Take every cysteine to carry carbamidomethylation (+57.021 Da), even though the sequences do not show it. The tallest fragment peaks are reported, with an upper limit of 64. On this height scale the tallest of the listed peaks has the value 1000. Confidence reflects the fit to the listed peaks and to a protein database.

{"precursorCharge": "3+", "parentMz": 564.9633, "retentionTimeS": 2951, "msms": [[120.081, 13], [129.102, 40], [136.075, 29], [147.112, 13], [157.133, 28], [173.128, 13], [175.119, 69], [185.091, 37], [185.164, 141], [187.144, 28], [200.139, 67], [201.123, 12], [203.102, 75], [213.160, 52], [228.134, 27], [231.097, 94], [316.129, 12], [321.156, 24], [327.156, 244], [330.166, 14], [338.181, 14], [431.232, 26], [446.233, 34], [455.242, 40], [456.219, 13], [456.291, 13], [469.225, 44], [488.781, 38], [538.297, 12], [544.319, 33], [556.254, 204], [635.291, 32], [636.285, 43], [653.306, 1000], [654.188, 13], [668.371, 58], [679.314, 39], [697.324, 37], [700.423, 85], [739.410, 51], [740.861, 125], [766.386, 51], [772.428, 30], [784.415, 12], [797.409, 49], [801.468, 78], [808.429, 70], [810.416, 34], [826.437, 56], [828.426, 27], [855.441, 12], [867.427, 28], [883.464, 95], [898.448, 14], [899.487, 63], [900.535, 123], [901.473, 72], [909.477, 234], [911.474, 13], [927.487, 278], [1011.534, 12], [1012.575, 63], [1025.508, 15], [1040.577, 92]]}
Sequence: VLSRPDASTLPSMYR
Conf.: 99%
Mods: none
Precursor mass error: +0.9 ppm
Cleavages seen: 12 of 14
Fragment annotation: 175.12: y1; 338.18: y2; 469.23: y3; 556.25: y4; 653.31: y5; 327.16: y5^2; 766.39: y6; 867.43: y7; 1025.51: y9; 740.86: y13^2; 797.41: y14^2; 213.16: b2; 456.29: b4; 668.37: b6; 739.41: b7; 826.44: b8; 927.49: b9; 1040.58: b10; 321.16: y2-NH3; 635.29: y5-H2O; 636.29: y5-NH3; 808.43: b8-H2O; 909.48: b9-H2O; 455.24: b9-H2O^2; 185.16: a2; 899.49: a9; 1012.58: a10; 173.13: int(LS-CO); 185.09: int(PS); 201.12: int(LS); 316.13: int(PSM); 456.22: int(SRPD); 136.08: imm(Y)
Probably mixed in: NIEEVIAQGR/2 at m/z 564.80, with 228.13: b2; 431.23: y4; 544.32: y5; 772.43: y7; 901.47: y8

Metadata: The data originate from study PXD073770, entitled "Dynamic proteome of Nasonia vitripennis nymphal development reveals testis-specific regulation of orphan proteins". Organism: Nasonia vitripennis. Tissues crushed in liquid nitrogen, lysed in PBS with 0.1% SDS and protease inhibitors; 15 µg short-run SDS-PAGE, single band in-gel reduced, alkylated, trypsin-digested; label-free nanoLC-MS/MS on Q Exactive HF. Enzyme: trypsin. The experiment used Q Exactive HF as its mass spectrometer.